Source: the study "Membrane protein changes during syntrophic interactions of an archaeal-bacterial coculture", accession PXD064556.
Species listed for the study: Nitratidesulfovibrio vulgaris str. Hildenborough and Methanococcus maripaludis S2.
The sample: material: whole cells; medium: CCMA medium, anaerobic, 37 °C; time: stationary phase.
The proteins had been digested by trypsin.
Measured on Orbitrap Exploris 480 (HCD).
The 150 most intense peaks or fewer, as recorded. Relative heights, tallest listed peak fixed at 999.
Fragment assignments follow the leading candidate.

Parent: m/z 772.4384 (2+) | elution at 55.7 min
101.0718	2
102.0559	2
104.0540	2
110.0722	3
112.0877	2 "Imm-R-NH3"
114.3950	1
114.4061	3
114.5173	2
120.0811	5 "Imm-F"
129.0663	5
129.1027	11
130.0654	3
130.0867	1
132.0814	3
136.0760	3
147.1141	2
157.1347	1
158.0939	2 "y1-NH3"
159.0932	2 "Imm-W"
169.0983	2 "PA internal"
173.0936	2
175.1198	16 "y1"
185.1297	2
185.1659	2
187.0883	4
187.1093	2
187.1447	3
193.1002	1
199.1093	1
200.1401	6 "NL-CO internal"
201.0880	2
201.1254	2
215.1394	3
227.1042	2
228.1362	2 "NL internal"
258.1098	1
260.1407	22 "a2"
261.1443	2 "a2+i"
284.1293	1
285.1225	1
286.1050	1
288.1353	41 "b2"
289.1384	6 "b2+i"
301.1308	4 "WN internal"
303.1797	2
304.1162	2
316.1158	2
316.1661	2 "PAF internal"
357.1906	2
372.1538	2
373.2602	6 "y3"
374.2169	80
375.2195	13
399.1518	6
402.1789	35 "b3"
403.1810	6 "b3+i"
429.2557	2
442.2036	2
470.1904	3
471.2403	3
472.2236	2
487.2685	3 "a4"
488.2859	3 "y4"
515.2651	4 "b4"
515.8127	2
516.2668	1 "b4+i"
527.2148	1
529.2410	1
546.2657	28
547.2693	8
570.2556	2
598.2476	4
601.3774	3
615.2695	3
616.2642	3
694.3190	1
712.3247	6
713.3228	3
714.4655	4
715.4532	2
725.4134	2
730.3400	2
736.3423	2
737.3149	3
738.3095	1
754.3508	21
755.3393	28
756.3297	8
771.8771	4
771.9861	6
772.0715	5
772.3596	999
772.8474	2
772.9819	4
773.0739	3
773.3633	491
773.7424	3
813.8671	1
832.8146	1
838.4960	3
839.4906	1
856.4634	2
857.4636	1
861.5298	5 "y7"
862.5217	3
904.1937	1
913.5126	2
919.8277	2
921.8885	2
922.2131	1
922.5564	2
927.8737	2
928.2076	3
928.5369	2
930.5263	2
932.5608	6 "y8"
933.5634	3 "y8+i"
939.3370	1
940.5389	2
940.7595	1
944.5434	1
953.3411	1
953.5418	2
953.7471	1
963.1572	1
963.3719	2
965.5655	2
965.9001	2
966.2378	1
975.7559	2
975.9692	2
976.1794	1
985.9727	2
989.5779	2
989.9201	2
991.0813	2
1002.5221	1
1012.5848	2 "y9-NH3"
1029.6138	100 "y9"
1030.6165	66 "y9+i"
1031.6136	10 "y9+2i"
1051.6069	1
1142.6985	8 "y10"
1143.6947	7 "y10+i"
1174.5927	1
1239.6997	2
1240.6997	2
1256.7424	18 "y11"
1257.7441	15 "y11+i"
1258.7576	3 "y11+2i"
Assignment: TWNLPAFLIDVVR
How sure: high, 99%
PTMs: none | Error: +4.1 ppm | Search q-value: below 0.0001 | Source protein: HD domain protein (DVU_2357, Q729J3)